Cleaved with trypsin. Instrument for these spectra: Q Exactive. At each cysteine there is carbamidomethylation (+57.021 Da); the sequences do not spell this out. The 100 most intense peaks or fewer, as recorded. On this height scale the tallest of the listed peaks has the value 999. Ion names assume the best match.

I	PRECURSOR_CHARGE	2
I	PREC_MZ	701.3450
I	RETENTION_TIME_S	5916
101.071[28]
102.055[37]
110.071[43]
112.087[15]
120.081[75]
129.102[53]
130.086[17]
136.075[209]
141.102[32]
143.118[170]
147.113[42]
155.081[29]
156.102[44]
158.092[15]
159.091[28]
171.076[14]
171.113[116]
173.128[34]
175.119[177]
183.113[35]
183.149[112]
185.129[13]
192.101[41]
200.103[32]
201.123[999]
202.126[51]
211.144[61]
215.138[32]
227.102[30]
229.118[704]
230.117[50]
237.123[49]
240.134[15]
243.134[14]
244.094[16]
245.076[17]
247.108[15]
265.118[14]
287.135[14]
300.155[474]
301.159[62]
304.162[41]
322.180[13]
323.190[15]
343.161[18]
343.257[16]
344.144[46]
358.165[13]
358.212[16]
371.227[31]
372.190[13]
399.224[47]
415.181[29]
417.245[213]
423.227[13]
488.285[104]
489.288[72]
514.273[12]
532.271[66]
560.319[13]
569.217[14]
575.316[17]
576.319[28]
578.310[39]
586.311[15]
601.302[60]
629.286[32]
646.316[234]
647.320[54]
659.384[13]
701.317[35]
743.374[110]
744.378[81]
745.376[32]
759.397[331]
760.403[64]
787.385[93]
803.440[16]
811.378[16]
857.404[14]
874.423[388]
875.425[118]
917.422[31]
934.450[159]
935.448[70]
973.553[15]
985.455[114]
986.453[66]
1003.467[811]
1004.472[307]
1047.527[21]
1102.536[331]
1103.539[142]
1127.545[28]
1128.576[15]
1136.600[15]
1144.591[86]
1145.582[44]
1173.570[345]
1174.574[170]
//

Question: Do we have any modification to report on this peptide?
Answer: Negative.

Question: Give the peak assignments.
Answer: y1 +R at 175.119, y2 +E at 304.162, y3 +L at 417.245, y4 +D at 532.271, y5 +N at 646.316, y6 +I at 759.397, y7 +D at 874.423, y8 +E at 1003.467, y9 +V at 1102.536, y10 +A at 1173.570, b2 +DI at 229.118, b3 +A at 300.155, b4 +V at 399.224, y1-NH3 at 158.092, y2-NH3 at 287.135, y5-NH3 at 629.286, y7-NH3 at 857.404, a2 at 201.123, a4 at 371.227, int. AV-CO at 143.118, int. AV at 171.113, int. IA at 185.129, int. LE-CO at 215.138, int. LE at 243.134, int. ED at 245.076, int. DIN at 343.161, int. VED at 344.144, int. AVED at 415.181, Imm-E at 102.055, Imm-R-NH3 at 112.087, a2 M+1 at 202.126, b3 M+1 at 301.159, y5 M+1 at 647.320, y6 M+1 at 760.403, y7 M+1 at 875.425, y8 M+1 at 1004.472, y9 M+1 at 1103.539, y10 M+1 at 1174.574

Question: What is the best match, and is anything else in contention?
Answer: DIAVEDINDLER, very strong

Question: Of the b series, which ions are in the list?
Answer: b2, b3 and b4.

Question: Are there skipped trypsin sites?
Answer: None present.